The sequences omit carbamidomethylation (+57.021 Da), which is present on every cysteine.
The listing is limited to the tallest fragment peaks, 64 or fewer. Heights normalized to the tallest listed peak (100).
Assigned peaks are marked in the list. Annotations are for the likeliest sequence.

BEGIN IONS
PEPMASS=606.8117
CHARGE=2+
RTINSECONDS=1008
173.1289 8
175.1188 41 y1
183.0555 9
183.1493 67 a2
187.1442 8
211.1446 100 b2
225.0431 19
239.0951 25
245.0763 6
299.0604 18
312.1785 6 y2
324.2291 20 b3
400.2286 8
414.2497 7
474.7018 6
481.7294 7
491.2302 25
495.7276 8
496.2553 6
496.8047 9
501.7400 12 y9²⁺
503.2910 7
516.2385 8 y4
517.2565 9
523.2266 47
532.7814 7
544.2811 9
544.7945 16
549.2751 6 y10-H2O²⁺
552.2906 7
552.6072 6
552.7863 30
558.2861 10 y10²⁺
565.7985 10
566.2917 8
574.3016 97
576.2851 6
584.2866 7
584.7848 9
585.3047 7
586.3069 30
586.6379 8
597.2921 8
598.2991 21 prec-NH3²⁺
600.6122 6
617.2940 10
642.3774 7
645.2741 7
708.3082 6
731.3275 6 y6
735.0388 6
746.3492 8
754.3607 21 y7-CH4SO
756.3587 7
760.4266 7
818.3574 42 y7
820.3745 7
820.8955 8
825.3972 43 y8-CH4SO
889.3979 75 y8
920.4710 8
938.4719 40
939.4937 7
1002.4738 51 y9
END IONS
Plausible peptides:
* PLIASNTGM(ox)HR: 99%
Molecular formula: C50H85N17O16S | Calculated mass: 1211.6081 Da | Error: +0.6 ppm | Share of listed intensity explained: 46% | Protein match: Lipopolysaccharide-responsive and beige-like anchor protein (LRBA, P50851) | Order not shown by the fragments: N6-T7, G8-M9

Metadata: This one is from Homo sapiens. Recorded for this sample: run type: fraction series; strain: Jurkat; material: cell lysate; extract: ubiquitinated peptides (COFRADIC enrichment); method: Q Exactive. Ion dissociation was performed by HCD.